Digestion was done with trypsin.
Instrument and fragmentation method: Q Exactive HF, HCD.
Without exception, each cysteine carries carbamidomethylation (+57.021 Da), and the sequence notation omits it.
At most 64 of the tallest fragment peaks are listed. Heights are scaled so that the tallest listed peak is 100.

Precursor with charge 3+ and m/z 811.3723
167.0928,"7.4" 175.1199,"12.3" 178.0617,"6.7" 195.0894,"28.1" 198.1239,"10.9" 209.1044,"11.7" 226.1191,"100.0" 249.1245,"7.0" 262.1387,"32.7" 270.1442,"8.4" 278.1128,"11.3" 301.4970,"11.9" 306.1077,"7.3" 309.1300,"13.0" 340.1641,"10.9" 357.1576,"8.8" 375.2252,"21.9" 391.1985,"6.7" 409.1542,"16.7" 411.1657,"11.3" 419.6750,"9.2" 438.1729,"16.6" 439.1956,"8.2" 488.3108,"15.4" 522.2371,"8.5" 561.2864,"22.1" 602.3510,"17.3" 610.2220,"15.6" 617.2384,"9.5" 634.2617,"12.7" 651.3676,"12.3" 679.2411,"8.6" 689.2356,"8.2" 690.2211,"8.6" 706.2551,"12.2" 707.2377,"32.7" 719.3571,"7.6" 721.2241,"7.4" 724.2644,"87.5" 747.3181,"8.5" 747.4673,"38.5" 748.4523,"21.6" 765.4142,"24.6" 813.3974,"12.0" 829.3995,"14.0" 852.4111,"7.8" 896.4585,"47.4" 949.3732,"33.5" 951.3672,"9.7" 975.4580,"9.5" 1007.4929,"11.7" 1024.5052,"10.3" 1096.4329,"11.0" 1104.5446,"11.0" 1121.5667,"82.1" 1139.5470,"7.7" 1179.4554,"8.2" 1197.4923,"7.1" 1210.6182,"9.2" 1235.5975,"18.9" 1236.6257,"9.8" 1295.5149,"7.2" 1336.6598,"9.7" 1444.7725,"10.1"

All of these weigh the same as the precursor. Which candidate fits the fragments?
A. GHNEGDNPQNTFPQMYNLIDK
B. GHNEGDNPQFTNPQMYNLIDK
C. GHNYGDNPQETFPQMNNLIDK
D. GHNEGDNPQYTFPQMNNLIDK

B: GHNEGDNPQFTNPQMYNLIDK. Ion matches (b and y): 16 for A, 20 for B, 6 for C and 11 for D.

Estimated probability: 99%
Identified fragments: 167.09 [a2], 195.09 [b2], 198.12 [int. PQ-28], 226.12 [int. PQ], 249.12 [int. FT], 262.14 [y2], 278.11 [int. YN], 309.13 [b3], 340.16 [int. NPQ], 357.16 [int. PQM], 375.23 [y3], 391.20 [int. YNL], 409.15 [int. MYN], 411.17 [b8(2+)], 438.17 [b4], 488.31 [y4], 522.24 [int. MYNL], 561.29 [y9(2+)], 602.35 [y5], 610.22 [b6], 634.26 [int. PQMYN], 706.26 [b7-18], 707.24 [b7-17], 724.26 [b7], 765.41 [y6], 896.46 [y7], 949.37 [b9], 1007.49 [y8-17], 1024.51 [y8], 1096.43 [b10], 1104.54 [y9-17], 1121.57 [y9], 1197.49 [b11], 1235.60 [y10], 1336.66 [y11]